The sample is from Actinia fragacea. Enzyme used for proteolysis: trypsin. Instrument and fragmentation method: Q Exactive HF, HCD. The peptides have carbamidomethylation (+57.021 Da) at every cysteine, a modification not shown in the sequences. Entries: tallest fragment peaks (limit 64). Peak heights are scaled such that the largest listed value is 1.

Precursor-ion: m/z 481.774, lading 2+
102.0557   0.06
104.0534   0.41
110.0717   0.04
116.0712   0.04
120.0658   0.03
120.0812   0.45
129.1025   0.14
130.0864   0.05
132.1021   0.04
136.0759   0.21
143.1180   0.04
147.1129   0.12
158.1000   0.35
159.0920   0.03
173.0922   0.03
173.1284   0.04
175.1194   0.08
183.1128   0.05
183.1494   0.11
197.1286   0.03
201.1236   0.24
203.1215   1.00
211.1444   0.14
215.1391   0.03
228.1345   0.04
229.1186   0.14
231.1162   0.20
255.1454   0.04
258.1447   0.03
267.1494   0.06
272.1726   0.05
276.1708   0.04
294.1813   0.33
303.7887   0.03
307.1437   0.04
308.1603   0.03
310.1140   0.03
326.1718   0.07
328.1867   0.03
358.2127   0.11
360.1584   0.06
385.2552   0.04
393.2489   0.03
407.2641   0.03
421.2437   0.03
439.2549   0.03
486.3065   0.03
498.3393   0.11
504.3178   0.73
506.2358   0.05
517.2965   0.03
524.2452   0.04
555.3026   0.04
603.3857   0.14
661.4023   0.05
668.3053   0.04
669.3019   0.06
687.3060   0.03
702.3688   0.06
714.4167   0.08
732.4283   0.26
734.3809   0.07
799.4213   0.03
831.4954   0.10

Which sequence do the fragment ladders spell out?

From precursor m/z 481.774 and charge 2+, the neutral mass comes to 961.533 Da.

y series | from C-terminus | start H2O + H+ (19.018):
y1 147.1129: +128.0951 = K
y2 294.1813: +147.0684 = F
y3 407.2641: +113.0828 = L/I
y4 504.3178: +97.0537 = P
y5 603.3857: +99.0679 = V
y6 732.4283: +129.0426 = E
y7 831.4954: +99.0671 = V
From the final y ion to the full peptide (MH+): 131.05 = M

With a proton (1.007) as the starting point, the b ladder from the N-terminus reads:
b2 231.1162: +230.1089 = possibly E + T, or M + V
b3 360.1584: +129.0422 = E

The peptide matched here is MVEVPIFK; its mass is calculated as 961.531 Da. The mass differences alone cannot distinguish L from I.

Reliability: secure, 99%
What each peak is: 102.06 (immonium E), 104.05 (immonium M), 120.08 (immonium F), 129.10 (y1-H2O), 130.09 (y1-NH3), 147.11 (y1), 183.15 (internal-PI-CO), 197.13 (internal-VP), 201.12 (internal-VE-CO), 203.12 (a2), 211.14 (internal-PI), 229.12 (internal-VE), 231.12 (b2), 276.17 (y2-H2O), 294.18 (y2), 308.16 (internal-EVP-H2O), 326.17 (internal-EVP), 328.19 (internal-VEV), 358.21 (internal-PIF), 360.16 (b3), 407.26 (y3), 439.25 (internal-EVPI), 486.31 (y4-H2O), 504.32 (y4), 603.39 (y5), 714.42 (y6-H2O), 732.43 (y6), 831.50 (y7)